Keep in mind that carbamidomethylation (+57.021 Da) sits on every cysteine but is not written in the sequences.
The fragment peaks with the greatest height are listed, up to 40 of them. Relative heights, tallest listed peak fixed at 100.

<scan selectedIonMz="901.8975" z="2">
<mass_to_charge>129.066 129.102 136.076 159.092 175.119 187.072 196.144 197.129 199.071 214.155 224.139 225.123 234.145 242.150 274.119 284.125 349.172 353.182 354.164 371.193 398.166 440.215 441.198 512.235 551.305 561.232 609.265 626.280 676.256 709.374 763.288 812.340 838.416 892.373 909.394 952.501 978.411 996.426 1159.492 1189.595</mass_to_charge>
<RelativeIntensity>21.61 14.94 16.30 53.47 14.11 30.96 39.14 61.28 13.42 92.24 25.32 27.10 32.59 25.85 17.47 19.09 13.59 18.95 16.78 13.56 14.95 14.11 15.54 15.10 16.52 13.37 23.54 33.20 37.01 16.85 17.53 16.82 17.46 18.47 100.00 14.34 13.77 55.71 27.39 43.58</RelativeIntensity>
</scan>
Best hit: QIESWYSPGENYDSK, almost certain
Formula: C80H111N19O29
Bonds covered: 10 of 14
Precursor neutral mass: 1801.780 Da
Residues the ladder does not order: Q1-I2, S4-W5, G9-E10, S14-K15
Fragment ions: 129.102 y1-H2O | 136.076 immonium Y | 159.092 immonium W | 187.072 int. GE | 214.155 a2 | 224.139 b2-H2O | 225.123 b2-NH3 | 234.145 y2 | 242.150 b2 | 274.119 int. SW | 284.125 int. PGE | 349.172 y3 | 353.182 b3-H2O | 354.164 b3-NH3 | 371.193 b3 | 398.166 int. PGEN | 440.215 b4-H2O | 441.198 b4-NH3 | 512.235 y4 | 561.232 int. PGENY | 626.280 y5 | 676.256 int. PGENYD | 812.340 y7 | 892.373 y8-NH3 | 909.394 y8 | 978.411 y9-H2O | 996.426 y9 | 1159.492 y10

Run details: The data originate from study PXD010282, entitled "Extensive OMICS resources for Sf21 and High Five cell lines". The study covers Spodoptera frugiperda and Trichoplusia ni. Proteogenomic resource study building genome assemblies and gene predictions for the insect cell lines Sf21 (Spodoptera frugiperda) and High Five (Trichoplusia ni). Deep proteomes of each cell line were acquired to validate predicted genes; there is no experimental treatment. The sample: strain: Sf21; material: cells; extract: tryptic peptides, high pH reversed-phase prefractionated; method: MaxQuant Andromeda peak list, HCD FTMS. The digestion used trypsin. Multiply charged fragments may be listed at their singly charged m/z, since the data were charge-deconvoluted.